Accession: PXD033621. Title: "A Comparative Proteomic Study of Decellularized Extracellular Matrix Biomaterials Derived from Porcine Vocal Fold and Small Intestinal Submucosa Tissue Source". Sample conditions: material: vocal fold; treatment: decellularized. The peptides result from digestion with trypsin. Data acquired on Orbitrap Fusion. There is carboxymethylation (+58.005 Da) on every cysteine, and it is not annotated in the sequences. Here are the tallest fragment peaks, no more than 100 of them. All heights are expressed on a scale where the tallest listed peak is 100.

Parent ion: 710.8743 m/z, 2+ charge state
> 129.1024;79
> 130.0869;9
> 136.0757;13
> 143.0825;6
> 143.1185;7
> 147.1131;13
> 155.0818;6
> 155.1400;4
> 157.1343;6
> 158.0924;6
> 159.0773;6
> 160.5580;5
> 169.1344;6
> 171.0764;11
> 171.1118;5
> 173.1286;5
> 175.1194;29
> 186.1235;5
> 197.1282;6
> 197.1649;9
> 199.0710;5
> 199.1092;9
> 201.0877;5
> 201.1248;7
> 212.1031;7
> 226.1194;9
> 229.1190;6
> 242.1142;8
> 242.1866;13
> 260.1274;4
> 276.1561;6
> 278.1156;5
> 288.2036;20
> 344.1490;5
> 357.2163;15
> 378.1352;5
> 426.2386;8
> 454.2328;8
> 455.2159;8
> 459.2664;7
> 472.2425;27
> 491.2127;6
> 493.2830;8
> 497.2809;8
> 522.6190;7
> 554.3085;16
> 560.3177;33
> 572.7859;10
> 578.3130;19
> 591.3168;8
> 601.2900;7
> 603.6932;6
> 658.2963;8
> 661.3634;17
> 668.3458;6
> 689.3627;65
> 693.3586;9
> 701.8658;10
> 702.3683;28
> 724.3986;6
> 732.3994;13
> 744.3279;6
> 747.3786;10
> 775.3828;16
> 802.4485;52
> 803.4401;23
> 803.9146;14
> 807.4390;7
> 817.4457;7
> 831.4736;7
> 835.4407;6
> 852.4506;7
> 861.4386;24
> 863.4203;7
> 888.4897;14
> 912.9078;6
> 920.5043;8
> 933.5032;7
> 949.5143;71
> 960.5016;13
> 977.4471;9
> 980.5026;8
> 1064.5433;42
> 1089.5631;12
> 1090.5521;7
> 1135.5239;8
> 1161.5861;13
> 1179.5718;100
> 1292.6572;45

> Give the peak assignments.
* 175.1194 = y1
* 288.2036 = y2
* 459.2664 = y4
* 560.3177 = y5
* 689.3627 = y6
* 802.4485 = y7
* 949.5143 = y8
* 1064.5433 = y9
* 1179.5718 = y10
* 1292.6572 = y11
* 242.1866 = b2
* 357.2163 = b3
* 472.2425 = b4
* 732.3994 = b6
* 861.4386 = b7
* 158.0924 = y1-NH3
* 454.2328 = b4-H2O
* 455.2159 = b4-NH3
* 701.8658 = p-H2O++
* 702.3683 = p-NH3++
* 159.0773 = internal TG
* 201.1248 = internal LD-CO
* 229.1190 = internal LD
* 344.1490 = internal LDD
* 491.2127 = internal LDDF

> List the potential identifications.
KLDDFIETGNIR - almost certain, 99%

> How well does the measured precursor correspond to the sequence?
The calculated value is m/z 710.8752, and the resulting error is -1.2 ppm.

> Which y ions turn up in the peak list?
y1, y2, y4, y5, y6, y7, y8, y9, y10 and y11.

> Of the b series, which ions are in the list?
b2, b3, b4, b6 and b7.

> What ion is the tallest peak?
The ion observed at m/z 1179.5718 is y10. It represents the last 10 residues (DDFIETGNIR), charge 1+.